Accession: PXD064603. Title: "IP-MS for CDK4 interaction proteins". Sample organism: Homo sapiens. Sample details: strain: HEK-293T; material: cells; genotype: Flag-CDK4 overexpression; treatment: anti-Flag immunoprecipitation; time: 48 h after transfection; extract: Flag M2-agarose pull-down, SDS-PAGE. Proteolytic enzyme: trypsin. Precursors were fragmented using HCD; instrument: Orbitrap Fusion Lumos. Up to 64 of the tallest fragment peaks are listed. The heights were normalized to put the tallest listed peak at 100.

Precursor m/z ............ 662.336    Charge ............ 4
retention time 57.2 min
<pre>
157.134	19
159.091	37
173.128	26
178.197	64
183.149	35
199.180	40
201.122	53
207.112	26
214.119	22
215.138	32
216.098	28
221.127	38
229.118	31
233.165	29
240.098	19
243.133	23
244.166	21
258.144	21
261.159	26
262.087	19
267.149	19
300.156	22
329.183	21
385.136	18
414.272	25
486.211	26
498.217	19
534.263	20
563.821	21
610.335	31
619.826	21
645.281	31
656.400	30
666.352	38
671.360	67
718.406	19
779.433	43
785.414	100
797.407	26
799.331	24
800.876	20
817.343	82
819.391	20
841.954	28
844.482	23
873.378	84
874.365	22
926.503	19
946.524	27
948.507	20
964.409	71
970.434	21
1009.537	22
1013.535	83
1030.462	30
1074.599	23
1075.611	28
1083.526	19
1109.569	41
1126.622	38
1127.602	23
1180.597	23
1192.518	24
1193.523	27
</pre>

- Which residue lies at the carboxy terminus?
  K = lysine.

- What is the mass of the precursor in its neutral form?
  The calculation (m/z − 1.00728) × 4 returns 2645.315 Da.

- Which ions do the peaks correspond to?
  y14^2 (785.414) | y9 (1013.535) | b7 (817.343) | b8 (964.409) | y12^2 (671.360) | y7 (779.433) | y6 (666.352) | y10 (1126.622) | y15^2 (841.954) | b10 M+1 (1193.523) | b4 (486.211) | y4 (414.272) | b10 (1192.518) | b7-H2O (799.331) | int. ISQ (329.183) | y10^2 (563.821) | y2 (244.166) | y8 (926.503)

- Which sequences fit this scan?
  NYHATTEFLDISQLSFIHDLGPK (0.99)